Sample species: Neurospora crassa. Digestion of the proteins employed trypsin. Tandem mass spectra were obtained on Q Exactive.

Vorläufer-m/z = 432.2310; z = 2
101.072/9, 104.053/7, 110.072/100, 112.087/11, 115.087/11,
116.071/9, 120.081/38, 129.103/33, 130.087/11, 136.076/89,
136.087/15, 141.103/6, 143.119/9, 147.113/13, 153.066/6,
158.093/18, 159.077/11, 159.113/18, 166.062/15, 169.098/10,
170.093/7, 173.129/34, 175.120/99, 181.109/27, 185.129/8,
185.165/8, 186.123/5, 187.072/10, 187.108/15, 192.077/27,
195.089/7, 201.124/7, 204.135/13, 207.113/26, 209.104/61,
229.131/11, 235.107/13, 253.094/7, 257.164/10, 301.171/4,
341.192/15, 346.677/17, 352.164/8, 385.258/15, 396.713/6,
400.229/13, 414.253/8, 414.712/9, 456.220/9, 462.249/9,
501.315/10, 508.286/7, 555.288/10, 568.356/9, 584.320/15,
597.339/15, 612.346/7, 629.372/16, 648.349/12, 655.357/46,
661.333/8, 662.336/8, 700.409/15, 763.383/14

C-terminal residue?
Residue: arginine (R).

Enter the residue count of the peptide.
The peptide has 7 residues.

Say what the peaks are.
* 175.120 = y1 +R
* 584.320 = y4 +YFV
* 655.357 = y5 +A
* 396.713 = y6^2+ +H
* 209.104 = b2 +AH
* 158.093 = y1-17
* 257.164 = y2-17
* 181.109 = a2
* 207.113 = int(AY-28)
* 235.107 = int(AY)
* 110.072 = imm(H)
* 112.087 = imm(R-17)
* 120.081 = imm(F)
* 136.076 = imm(Y)

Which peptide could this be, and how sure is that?
1. AHAYFVR	98%